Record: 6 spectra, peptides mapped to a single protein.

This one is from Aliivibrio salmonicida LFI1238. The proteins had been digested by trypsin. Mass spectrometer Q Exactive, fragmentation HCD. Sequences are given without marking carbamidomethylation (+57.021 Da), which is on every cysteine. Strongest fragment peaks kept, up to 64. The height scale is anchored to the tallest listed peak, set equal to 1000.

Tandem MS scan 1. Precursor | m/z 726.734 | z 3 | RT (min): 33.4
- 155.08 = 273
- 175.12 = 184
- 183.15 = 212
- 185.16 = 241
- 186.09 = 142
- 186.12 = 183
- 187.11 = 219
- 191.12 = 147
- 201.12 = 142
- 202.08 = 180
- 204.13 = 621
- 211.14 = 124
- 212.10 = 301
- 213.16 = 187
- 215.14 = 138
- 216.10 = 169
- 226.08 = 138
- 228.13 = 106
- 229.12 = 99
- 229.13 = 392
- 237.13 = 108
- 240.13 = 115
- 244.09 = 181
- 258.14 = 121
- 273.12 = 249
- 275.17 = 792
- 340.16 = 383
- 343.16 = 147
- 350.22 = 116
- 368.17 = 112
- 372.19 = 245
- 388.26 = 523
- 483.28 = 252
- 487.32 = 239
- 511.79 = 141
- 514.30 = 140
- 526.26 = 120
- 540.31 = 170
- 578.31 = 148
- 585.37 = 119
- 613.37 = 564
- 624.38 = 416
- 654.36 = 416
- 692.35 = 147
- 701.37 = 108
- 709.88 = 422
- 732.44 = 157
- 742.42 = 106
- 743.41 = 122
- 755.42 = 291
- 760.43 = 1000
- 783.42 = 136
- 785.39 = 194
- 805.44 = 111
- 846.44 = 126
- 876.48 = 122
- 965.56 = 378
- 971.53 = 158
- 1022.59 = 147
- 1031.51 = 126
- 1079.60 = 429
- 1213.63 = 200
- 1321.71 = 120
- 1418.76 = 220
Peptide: KLNSAVFPGGQGGPLMHVIAGK
Match confidence: 99%
Annotated peaks: 155.08 -> internal-PG, 183.15 -> internal-PL-CO, 185.16 -> internal-VI-CO, 186.09 -> internal-GQ, 186.12 -> y2-H2O, 187.11 -> y2-NH3, 202.08 -> internal-NS, 204.13 -> y2, 211.14 -> internal-PL, 212.10 -> internal-PGG, 213.16 -> internal-VI, 228.13 -> internal-LN, 237.13 -> internal-HV, 258.14 -> y3-NH3, 273.12 -> internal-NSA, 275.17 -> y3, 340.16 -> internal-PGGQ, 350.22 -> internal-HVI, 368.17 -> internal-MHV, 372.19 -> internal-NSAV, 388.26 -> y4, 483.28 -> y9++, 487.32 -> y5, 511.79 -> y10++, 514.30 -> b5, 540.31 -> y11++, 578.31 -> internal-PLMHV, 585.37 -> a6, 613.37 -> b6, 624.38 -> y6, 701.37 -> y15-NH3++, 709.88 -> y15++, 732.44 -> a7, 742.42 -> b7-H2O, 743.41 -> b7-NH3, 755.42 -> y7, 760.43 -> b7, 783.42 -> y16++, 846.44 -> b17++, 965.56 -> y9, 971.53 -> b10, 1022.59 -> y10, 1079.60 -> y11, 1213.63 -> b13, 1321.71 -> y14, 1418.76 -> y15

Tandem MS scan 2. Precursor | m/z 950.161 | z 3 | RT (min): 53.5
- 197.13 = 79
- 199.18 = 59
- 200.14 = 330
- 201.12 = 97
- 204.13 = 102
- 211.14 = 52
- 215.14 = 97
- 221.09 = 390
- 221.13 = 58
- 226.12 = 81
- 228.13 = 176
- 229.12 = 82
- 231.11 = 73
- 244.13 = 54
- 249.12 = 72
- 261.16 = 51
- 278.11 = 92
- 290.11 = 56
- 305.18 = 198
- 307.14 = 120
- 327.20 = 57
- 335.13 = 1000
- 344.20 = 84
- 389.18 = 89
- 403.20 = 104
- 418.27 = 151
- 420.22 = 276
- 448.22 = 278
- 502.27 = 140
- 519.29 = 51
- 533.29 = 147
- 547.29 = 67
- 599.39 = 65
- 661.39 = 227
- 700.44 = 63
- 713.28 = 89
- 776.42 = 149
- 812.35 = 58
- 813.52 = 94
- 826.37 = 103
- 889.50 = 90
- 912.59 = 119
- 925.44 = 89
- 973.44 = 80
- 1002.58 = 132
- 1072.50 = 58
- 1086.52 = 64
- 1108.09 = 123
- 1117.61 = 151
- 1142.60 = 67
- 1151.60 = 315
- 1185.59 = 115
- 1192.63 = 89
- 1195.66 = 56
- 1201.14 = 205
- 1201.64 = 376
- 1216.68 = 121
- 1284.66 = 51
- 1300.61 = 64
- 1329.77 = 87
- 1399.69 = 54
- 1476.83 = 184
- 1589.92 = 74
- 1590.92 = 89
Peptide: GYNIVSGSTENHLFLVDLIDKDITGK
Match confidence: 99%
Annotated peaks: 197.13 -> internal-IT-H2O, 200.14 -> internal-NI-CO, 201.12 -> y4-NH3++, 204.13 -> y2, 215.14 -> internal-IT, 221.09 -> b2, 228.13 -> internal-NI, 229.12 -> internal-DL, 244.13 -> internal-DK, 261.16 -> internal-LF, 278.11 -> internal-YN, 305.18 -> y3, 307.14 -> a3, 327.20 -> internal-NIV, 335.13 -> b3, 418.27 -> y4, 420.22 -> a4, 448.22 -> b4, 519.29 -> a5, 533.29 -> y5, 547.29 -> b5, 661.39 -> y6, 776.42 -> y7, 889.50 -> y8, 1002.58 -> y9, 1108.09 -> y20++, 1117.61 -> y10, 1142.60 -> y21-H2O++, 1151.60 -> y21++, 1192.63 -> y22-NH3++, 1201.14 -> y22++, 1201.64 -> y22++ M+1, 1216.68 -> y11, 1329.77 -> y12, 1476.83 -> y13, 1589.92 -> y14, 1590.92 -> y14 M+1

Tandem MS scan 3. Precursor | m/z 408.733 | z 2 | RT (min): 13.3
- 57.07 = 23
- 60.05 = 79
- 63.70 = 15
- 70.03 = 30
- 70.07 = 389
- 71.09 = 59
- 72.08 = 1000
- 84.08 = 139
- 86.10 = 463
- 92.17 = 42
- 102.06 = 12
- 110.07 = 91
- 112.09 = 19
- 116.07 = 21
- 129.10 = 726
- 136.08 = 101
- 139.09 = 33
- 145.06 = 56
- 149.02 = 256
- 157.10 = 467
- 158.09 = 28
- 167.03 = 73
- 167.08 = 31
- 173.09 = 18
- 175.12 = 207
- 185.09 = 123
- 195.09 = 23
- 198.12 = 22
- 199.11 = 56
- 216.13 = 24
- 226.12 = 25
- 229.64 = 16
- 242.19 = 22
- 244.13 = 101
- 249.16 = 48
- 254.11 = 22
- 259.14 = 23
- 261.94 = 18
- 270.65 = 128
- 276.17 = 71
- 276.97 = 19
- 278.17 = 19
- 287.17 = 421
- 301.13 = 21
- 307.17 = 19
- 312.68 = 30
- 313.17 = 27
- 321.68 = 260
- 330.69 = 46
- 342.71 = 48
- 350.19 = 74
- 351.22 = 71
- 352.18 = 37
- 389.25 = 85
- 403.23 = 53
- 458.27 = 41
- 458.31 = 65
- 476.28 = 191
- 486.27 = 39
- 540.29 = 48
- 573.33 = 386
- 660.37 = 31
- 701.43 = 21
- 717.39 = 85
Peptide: VGSPSITR
Match confidence: 99%
Annotated peaks: 60.05 -> imm(S), 70.07 -> imm(P), 72.08 -> imm(V), 86.10 -> imm(L/I), 112.09 -> imm(R-NH3), 129.10 -> a2, 139.09 -> b2-H2O, 145.06 -> internal-GS, 157.10 -> b2, 158.09 -> y1-NH3, 167.08 -> internal-SP-H2O, 175.12 -> y1, 185.09 -> internal-SP, 216.13 -> a3, 226.12 -> b3-H2O, 229.64 -> y4-H2O++, 244.13 -> b3, 259.14 -> y2-NH3, 276.17 -> y2, 278.17 -> y5-H2O++, 287.17 -> y5++, 321.68 -> y6-H2O++, 330.69 -> y6++, 350.19 -> y7-H2O++, 389.25 -> y3, 458.27 -> y4-H2O, 476.28 -> y4, 573.33 -> y5, 660.37 -> y6, 717.39 -> y7

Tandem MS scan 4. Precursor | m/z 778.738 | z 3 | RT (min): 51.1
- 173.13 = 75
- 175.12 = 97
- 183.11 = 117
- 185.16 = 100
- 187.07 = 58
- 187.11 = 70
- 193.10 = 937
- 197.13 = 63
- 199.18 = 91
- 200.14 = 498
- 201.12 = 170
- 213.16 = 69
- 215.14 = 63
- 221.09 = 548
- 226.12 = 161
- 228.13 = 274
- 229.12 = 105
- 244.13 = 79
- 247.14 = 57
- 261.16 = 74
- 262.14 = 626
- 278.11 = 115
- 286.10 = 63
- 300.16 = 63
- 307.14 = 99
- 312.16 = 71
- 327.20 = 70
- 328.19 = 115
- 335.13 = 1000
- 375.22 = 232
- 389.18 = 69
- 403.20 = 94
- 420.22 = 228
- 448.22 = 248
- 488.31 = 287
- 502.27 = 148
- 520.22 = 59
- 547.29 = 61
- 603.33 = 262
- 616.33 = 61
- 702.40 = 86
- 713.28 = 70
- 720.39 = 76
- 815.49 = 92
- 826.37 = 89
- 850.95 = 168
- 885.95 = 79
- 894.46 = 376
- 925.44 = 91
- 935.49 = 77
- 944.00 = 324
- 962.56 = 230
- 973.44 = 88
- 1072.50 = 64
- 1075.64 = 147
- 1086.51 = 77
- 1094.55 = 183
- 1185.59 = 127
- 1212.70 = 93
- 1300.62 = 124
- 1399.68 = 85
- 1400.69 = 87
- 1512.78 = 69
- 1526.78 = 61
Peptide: GYNIVSGSTENHLFLVDLIDK
Match confidence: 99%
Annotated peaks: 185.16 -> internal-IV-CO, 187.11 -> internal-VS, 193.10 -> a2, 200.14 -> internal-NI-CO, 201.12 -> internal-DL-CO, 213.16 -> internal-IV, 221.09 -> b2, 228.13 -> internal-NI, 229.12 -> internal-DL, 244.13 -> y2-H2O, 261.16 -> internal-LF, 262.14 -> y2, 278.11 -> internal-YN, 307.14 -> a3, 327.20 -> internal-NIV, 328.19 -> internal-LVD, 335.13 -> b3, 375.22 -> y3, 420.22 -> a4, 448.22 -> b4, 488.31 -> y4, 547.29 -> b5, 603.33 -> y5, 702.40 -> y6, 815.49 -> y7, 850.95 -> y15++, 885.95 -> y16-NH3++, 894.46 -> y16++, 944.00 -> y17++, 962.56 -> y8, 1075.64 -> y9, 1094.55 -> b20++, 1212.70 -> y10

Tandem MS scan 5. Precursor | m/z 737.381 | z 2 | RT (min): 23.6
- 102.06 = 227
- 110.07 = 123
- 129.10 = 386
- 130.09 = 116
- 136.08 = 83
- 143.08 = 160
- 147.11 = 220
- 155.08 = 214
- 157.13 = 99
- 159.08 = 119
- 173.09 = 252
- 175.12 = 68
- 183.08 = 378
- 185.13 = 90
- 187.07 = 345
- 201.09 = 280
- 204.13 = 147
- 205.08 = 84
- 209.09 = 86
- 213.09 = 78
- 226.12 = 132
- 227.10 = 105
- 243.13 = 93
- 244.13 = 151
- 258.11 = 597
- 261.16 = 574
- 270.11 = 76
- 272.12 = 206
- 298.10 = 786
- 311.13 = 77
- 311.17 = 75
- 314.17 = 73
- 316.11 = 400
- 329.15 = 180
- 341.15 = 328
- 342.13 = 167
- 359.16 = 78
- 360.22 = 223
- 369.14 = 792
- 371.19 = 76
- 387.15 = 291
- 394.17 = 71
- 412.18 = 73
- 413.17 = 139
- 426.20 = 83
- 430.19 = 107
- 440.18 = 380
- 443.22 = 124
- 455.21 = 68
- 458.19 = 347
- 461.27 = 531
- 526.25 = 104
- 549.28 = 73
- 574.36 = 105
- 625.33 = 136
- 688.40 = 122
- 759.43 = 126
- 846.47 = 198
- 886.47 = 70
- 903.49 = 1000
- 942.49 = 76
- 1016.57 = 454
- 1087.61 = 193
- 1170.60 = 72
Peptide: EADAALGSANITVNK
Match confidence: 99%
Annotated peaks: 102.06 -> a1, 129.10 -> y1-H2O, 130.09 -> y1-NH3, 143.08 -> internal-AA, 147.11 -> y1, 157.13 -> internal-AL-CO, 159.08 -> internal-SA, 173.09 -> a2, 183.08 -> b2-H2O, 185.13 -> internal-AL, 187.07 -> internal-AD, 201.09 -> b2, 244.13 -> y2-NH3, 258.11 -> internal-ADA, 261.16 -> y2, 298.10 -> b3-H2O, 316.11 -> b3, 329.15 -> internal-ADAA, 359.16 -> a4, 360.22 -> y3, 369.14 -> b4-H2O, 371.19 -> internal-DAAL, 387.15 -> b4, 430.19 -> a5, 440.18 -> b5-H2O, 458.19 -> b5, 461.27 -> y4, 574.36 -> y5, 688.40 -> y6, 759.43 -> y7, 846.47 -> y8, 886.47 -> y9-NH3, 903.49 -> y9, 1016.57 -> y10, 1087.61 -> y11

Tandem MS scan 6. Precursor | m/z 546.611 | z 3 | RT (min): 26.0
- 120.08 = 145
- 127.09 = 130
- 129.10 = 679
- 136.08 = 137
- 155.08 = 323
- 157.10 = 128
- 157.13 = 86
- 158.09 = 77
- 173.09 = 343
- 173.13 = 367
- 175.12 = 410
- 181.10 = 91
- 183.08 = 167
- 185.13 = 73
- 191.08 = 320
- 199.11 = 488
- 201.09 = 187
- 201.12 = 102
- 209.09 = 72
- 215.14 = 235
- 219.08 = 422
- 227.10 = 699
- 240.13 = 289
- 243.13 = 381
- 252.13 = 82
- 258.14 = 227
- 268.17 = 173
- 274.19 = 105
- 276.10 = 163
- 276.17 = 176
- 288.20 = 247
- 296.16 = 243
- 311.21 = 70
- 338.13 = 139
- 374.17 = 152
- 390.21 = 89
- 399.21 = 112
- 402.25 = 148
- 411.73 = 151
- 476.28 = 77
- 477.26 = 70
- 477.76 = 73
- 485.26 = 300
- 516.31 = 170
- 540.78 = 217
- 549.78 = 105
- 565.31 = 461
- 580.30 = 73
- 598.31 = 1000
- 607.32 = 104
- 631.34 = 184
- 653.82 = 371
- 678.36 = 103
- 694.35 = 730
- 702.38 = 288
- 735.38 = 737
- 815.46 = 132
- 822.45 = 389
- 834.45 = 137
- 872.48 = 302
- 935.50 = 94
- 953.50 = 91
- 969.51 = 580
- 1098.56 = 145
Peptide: EALEPEFKEYQVR
Match confidence: 99%
Annotated peaks: 120.08 -> imm(F), 136.08 -> imm(Y), 157.13 -> internal-AL-CO, 158.09 -> y1-NH3, 173.09 -> a2, 175.12 -> y1, 183.08 -> b2-H2O, 185.13 -> internal-AL, 199.11 -> internal-EP-CO, 201.09 -> b2, 209.09 -> internal-EP-H2O, 215.14 -> internal-LE-CO, 227.10 -> internal-EP, 240.13 -> internal-KE-H2O, 243.13 -> internal-LE, 258.14 -> internal-KE, 274.19 -> y2, 276.17 -> internal-FK, 296.16 -> b3-H2O, 374.17 -> internal-PEF, 402.25 -> y3, 411.73 -> y6++, 485.26 -> y7++, 540.78 -> y8-H2O++, 549.78 -> y8++, 565.31 -> y4, 598.31 -> y9++, 653.82 -> y10-H2O++, 694.35 -> y5, 822.45 -> y6, 969.51 -> y7, 1098.56 -> y8

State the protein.
Serine hydroxymethyltransferase (glyA, B6EHX0).

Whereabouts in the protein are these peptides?
KLNSAVFPGGQGGPLMHVIAGK (250-271), EALEPEFKEYQVR (277-289), GYNIVSGSTENHLFLVDLIDK (305-325), GYNIVSGSTENHLFLVDLIDKDITGK (305-330), EADAALGSANITVNK (331-345), VGSPSITR (363-370).

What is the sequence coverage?
20% (84 of 416 residues).